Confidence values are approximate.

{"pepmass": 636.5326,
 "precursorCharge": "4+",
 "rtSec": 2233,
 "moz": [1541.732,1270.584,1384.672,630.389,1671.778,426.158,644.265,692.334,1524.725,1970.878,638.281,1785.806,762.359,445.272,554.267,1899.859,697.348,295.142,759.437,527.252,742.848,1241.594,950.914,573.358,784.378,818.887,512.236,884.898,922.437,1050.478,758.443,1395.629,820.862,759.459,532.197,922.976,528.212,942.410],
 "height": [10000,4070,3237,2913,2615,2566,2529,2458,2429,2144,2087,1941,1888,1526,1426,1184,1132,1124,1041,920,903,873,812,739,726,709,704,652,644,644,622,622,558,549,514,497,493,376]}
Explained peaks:
445.272: y4
554.267: y9++
1270.584: y10 +Y
692.334: y11++ +L
1541.732: y13 +GT
426.158: b3 +YDF
644.265: b5 +FA
762.359: y13-H2O++
1050.478: y18-NH3++
295.142: FF internal
Top hit: YDFFANNEGTLYWHSHDGLQK with an M+1 precursor (0.40); or YDFFANN(deam)EGTLYWHSHDGLQK (0.30); or YDFFAN(deam)NEGTLYWHSHDGLQK (0.20)
Protein match: Laccase BP76 (A0A0S3AND7)
Protein positions: 169-189
Precursor neutral mass: 2542.101 Da (M+1 peak)

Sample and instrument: This sample is of Neocapritermes taracua origin. Protease used: trypsin. The instrument was timsTOF SCP.